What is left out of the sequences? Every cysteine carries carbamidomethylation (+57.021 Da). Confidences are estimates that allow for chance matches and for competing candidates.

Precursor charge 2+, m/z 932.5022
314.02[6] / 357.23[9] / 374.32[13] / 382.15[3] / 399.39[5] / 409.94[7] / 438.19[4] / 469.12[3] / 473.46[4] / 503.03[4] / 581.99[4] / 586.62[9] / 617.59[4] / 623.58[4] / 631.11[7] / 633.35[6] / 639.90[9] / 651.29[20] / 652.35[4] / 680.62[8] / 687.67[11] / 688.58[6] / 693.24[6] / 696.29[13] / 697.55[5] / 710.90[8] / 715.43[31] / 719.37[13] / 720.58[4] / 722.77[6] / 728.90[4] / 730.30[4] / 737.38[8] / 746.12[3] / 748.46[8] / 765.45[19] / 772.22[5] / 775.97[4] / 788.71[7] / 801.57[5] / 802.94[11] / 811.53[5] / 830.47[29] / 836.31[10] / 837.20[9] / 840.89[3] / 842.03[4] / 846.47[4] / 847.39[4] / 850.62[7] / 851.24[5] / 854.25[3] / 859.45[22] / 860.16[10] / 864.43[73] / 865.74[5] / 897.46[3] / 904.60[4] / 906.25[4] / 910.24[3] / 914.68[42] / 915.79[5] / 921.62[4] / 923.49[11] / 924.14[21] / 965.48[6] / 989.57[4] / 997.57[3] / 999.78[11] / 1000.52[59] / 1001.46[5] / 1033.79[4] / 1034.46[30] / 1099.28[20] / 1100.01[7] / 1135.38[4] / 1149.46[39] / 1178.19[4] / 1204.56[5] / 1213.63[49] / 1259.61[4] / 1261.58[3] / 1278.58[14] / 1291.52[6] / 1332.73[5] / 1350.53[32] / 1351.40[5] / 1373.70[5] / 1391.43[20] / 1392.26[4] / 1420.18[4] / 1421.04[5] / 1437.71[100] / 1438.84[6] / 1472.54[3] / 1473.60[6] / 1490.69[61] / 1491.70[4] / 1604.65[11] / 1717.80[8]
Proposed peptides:
- AGNAISHNVGIDELVNIK 0.99
PTMs: none | Precursor error: +2.6 ppm | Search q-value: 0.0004 | Protein match: Aldehyde-alcohol dehydrogenase (adhE, A0A136WFY6) | Order taken from the database: A1-N3, G10-I11
Peak annotations:
| m/z | ion |
|---|---|
| 374.32 | y3 |
| 715.43 | y6 |
| 830.47 | y7 |
| 1000.52 | y9 |
| 1213.63 | y11 |
| 1350.53 | y12 |
| 1437.71 | y13 |
| 719.37 | y13 2+ |
| 775.97 | y14 2+ |
| 811.53 | y15 2+ |
| 314.02 | b4 |
| 651.29 | b7 |
| 765.45 | b8 |
| 864.43 | b9 |
| 1034.46 | b11 |
| 1149.46 | b12 |
| 1278.58 | b13 |
| 639.90 | b13 2+ |
| 696.29 | b14 2+ |
| 1490.69 | b15 |
| 1604.65 | b16 |
| 1717.80 | b17 |
| 357.23 | y3-NH3 |
| 1332.73 | y12-H2O |
| 633.35 | b7-H2O |
| 846.47 | b9-H2O |
| 847.39 | b9-NH3 |
| 1261.58 | b13-NH3 |
| 1373.70 | b14-H2O |
| 1473.60 | b15-NH3 |
| 859.45 | b17 2+ or y16-H2O 2+ |
| 923.49 | precursor-H2O 2+ |
| 652.35 | b7 iso1 |
| 1001.46 | y9 iso1 |
| 1351.40 | y12 iso1 |
| 1438.84 | y13 iso1 |
| 1491.70 | b15 iso1 |

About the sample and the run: Organisms in this study: Acetobacterium wieringae and Anaerotignum neopropionicum DSM 3847. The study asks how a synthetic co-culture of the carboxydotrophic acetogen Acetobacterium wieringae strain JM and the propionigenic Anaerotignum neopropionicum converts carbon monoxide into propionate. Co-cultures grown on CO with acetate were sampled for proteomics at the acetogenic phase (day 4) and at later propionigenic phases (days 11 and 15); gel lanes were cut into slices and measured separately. Sample details: strain: Acetobacterium wieringae strain JM + Anaerotignum neopropionicum DSM 3847; material: cell pellet; treatment: carbon monoxide with 20 mM acetate; medium: basal medium with 1 mM formate, 0.1 g/L yeast extract, 20 mM acetate, CO/N2/CO2 (50:30:20) headspace; time: day 15; extract: SDS lysate, in-gel trypsin digest; fraction: gel slice 1. Proteolysis: trypsin. Run on LTQ Orbitrap, fragmented with CID. The fragment scans are low resolution (about ±0.5 m/z).